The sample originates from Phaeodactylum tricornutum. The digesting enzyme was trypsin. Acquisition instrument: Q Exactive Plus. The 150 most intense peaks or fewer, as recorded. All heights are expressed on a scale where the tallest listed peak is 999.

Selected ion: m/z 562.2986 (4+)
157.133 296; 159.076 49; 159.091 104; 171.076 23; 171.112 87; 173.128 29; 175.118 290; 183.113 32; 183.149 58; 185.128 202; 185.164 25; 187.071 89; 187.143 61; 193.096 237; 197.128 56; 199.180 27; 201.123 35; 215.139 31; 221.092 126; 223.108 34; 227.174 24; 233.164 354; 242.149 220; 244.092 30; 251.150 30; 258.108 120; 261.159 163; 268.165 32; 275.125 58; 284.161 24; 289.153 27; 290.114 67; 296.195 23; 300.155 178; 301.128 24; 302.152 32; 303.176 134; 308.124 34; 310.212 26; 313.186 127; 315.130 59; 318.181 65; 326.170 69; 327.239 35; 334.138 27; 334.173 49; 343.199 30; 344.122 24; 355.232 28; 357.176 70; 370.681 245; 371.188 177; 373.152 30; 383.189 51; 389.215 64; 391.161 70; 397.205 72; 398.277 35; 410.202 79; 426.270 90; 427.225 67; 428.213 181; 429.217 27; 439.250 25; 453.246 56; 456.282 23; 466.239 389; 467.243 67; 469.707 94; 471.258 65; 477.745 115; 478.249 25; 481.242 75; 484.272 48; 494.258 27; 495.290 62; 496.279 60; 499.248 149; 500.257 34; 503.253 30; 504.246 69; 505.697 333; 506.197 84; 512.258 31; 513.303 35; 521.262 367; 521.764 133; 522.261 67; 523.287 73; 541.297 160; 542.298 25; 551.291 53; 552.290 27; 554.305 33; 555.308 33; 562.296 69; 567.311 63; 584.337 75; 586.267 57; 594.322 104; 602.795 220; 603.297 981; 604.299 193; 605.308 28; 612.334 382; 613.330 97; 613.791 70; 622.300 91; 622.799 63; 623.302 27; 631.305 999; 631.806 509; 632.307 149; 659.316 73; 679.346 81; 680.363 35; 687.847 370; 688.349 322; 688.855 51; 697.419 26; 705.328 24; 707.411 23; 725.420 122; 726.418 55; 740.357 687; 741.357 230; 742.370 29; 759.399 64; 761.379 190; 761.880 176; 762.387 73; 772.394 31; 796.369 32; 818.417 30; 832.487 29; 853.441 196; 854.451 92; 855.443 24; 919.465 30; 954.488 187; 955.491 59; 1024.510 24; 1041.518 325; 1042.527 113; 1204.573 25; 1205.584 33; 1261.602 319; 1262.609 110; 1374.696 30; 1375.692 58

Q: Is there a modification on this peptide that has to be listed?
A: No.

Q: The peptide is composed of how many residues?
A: Its length is 20 residues.

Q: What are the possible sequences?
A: LADALGAIFLGYSTLHHYQR
Assignment confidence: almost certain, 99%
Next best: none found

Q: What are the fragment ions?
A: 175.118 y1 | 303.176 y2 | 466.239 y3 | 603.297 y4 | 302.152 y4++ | 740.357 y5 | 370.681 y5++ | 853.441 y6 | 427.225 y6++ | 954.488 y7 | 477.745 y7++ | 1041.518 y8 | 521.262 y8++ | 1204.573 y9 | 602.795 y9++ | 1261.602 y10 | 631.305 y10++ | 1374.696 y11 | 687.847 y11++ | 761.379 y12++ | 185.128 b2 | 300.155 b3 | 371.188 b4 | 484.272 b5 | 541.297 b6 | 612.334 b7 | 725.420 b8 | 594.322 b17+++ | 586.267 y4-NH3 | 512.258 y8-H2O++ | 622.300 y10-H2O++ | 523.287 b6-H2O | 707.411 b8-H2O | 157.133 a2 | 343.199 a4 | 456.282 a5 | 513.303 a6 | 584.337 a7 | 697.419 a8 | 562.296 precursor++++ | 159.076 int(AD-CO) | 171.112 int(LG) | 187.071 int(AD) | 187.143 int(TL-CO) | 193.096 int(GY-CO) | 197.128 int(TL-H2O) | 215.139 int(TL) | 221.092 int(GY) | 233.164 int(IF-CO) | 242.149 int(ALG) | 251.150 int(LH) | 258.108 int(ADA) | 261.159 int(IF) | 275.125 int(HH) | 290.114 int(GYS-H2O) | 301.128 int(HY) | 308.124 int(GYS) | 313.186 int(ALGA) | 318.181 int(FLG) | 334.173 int(LGY) | 355.232 int(LGAI) | 357.176 int(DALG) | 389.215 int(GAIF) | 481.242 int(FLGY) | 467.243 y3 isotope | 478.249 y7++ isotope | 521.764 y8++ isotope | 522.261 y8++ 2nd isotope | 542.298 b6 isotope | 604.299 y4 isotope | 605.308 y4 2nd isotope | 622.799 y10-H2O++ isotope | 623.302 y10-H2O++ 2nd isotope | 631.806 y10++ isotope | 632.307 y10++ 2nd isotope | 688.349 y11++ isotope | 688.855 y11++ 2nd isotope | 726.418 b8 isotope | 741.357 y5 isotope | 761.880 y12++ isotope | 762.387 y12++ 2nd isotope | 854.451 y6 isotope | 955.491 y7 isotope | 1042.527 y8 isotope | 1205.584 y9 isotope | 1262.609 y10 isotope

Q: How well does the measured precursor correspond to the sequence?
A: Taking 562.2984 as the calculated m/z, the error equals +0.4 ppm.

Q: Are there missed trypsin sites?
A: Count: 0.

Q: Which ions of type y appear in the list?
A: y1, y2, y3, y4, y5, y6, y7, y8, y9, y10, y11 and y12.

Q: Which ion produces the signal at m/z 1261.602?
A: At m/z 1261.602: y10, corresponding to the last 10 residues (GYSTLHHYQR), charge 1+.